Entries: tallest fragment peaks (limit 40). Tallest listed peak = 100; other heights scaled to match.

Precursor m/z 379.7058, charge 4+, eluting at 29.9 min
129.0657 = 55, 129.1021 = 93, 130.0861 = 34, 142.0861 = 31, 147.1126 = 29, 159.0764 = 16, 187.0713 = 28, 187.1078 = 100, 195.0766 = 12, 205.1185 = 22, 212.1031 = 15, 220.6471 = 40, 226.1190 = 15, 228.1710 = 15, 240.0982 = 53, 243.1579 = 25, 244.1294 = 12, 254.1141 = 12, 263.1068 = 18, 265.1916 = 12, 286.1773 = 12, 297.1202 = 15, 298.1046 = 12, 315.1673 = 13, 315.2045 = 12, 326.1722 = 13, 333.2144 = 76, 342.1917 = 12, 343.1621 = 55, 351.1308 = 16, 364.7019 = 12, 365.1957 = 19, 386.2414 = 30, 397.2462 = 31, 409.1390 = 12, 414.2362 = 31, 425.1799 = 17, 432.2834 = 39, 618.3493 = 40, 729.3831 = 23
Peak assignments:
y1-H2O: 129.10
y1-NH3: 130.09
y1: 147.11
b2: 228.17
internal KDA: 315.17
a3: 315.20
b3-NH3: 326.17
y2: 333.21
y6-H2O++: 364.70
y6-NH3++: 365.20
a4: 386.24
b4: 414.24
y3: 432.28
y5: 618.35
y6-NH3: 729.38
Candidate peptides:
  VKDAVEQQGEVK(cm)K, leaning
Neutral mass: 1514.794 Da

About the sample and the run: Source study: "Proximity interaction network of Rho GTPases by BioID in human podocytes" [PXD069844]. Source species: Homo sapiens. The sample: material: immortalized podocytes, streptavidin pulldown. Protease used: trypsin. Note that the instrument was Orbitrap Fusion.